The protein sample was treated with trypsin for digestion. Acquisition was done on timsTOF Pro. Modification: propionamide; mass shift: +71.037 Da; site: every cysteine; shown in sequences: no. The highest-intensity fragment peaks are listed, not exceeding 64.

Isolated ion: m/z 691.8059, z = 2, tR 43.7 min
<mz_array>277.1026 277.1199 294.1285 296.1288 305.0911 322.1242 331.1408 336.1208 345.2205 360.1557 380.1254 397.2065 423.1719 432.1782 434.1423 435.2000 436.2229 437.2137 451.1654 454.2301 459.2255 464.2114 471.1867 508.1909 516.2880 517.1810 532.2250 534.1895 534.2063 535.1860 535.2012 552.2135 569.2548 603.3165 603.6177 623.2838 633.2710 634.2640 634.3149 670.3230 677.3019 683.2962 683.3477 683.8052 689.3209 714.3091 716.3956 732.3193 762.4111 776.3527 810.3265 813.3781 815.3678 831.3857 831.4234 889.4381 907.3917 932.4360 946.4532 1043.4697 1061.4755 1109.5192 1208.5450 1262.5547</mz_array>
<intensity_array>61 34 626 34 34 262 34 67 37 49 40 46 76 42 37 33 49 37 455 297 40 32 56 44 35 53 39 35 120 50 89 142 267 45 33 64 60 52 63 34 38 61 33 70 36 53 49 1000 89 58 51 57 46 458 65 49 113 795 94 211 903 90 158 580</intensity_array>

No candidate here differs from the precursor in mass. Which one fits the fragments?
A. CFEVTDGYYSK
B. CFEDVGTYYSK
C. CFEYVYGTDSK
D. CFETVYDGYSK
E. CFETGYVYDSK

Which one? D, CFETVYDGYSK. Matches among the b and y ions: 7 for A, 6 for B, 5 for C, 11 for D and 7 for E.

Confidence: very strong
Ion assignments:
397.2065	y3
454.2301	y4
569.2548	y5
732.3193	y6
831.3857	y7
932.4360	y8
1061.4755	y9
1208.5450	y10
322.1242	b2
451.1654	b3
552.2135	b4
436.2229	y4-H2O
714.3091	y6-H2O
813.3781	y7-H2O
1043.4697	y9-H2O
534.2063	b4-H2O
633.2710	b5-H2O
294.1285	a2
423.1719	a3
683.2962	p-NH3²⁺
277.1199	FE internal
336.1208	YDG internal